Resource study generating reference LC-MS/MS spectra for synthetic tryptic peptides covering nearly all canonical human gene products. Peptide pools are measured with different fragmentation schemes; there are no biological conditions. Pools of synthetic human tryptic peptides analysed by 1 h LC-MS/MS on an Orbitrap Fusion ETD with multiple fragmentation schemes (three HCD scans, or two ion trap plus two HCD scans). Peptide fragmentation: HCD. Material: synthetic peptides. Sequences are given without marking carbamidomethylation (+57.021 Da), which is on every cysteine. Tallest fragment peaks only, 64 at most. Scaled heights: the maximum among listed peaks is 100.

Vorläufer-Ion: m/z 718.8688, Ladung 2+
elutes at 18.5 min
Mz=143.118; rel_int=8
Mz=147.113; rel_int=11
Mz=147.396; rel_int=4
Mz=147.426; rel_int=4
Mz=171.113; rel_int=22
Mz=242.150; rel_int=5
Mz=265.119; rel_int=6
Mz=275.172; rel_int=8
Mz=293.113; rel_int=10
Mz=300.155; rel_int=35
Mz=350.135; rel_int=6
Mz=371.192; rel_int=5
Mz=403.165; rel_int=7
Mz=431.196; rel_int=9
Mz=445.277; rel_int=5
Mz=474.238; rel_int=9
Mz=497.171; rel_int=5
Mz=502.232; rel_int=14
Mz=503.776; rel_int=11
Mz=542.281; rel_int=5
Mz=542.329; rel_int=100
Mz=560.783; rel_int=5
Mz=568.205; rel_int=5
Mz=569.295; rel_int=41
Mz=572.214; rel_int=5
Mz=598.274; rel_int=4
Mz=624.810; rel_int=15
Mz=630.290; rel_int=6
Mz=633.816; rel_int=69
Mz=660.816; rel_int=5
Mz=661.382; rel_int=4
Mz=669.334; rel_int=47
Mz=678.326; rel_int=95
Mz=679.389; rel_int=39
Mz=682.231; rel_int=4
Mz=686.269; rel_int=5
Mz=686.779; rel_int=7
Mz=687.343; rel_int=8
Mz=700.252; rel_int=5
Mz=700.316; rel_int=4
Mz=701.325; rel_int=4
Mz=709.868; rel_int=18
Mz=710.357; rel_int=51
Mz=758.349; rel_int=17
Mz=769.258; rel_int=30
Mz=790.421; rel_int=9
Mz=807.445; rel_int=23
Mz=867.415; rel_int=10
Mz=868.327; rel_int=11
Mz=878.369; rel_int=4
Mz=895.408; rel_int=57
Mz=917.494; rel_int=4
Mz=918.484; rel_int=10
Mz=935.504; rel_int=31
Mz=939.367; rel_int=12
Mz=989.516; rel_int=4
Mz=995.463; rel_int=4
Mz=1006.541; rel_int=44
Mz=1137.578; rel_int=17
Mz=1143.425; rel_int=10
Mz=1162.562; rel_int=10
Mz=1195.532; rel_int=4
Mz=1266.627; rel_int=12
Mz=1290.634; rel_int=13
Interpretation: VAEMAQQHPGLQK, probability 99%
Backbone bonds with an ion: 11 of 12
Explained peaks:
147.113	y1
275.172	y2
445.277	y4
542.329	y5
679.389	y6
807.445	y7
935.504	y8
1006.541	y9
503.776	y9++
1137.578	y10
569.295	y10++
1266.627	y11
633.816	y11++
669.334	y12++
171.113	b2
300.155	b3
431.196	b4
502.232	b5
630.290	b6
758.349	b7
895.408	b8
1162.562	b11
1290.634	b12
790.421	y7-NH3
918.484	y8-NH3
989.516	y9-NH3
560.783	y10-NH3++
624.810	y11-H2O++
660.816	y12-NH3++
143.118	a2
474.238	a5
867.415	a8
709.868	p-H2O++
710.357	p-NH3++
242.150	int. LQ
403.165	int. AEMA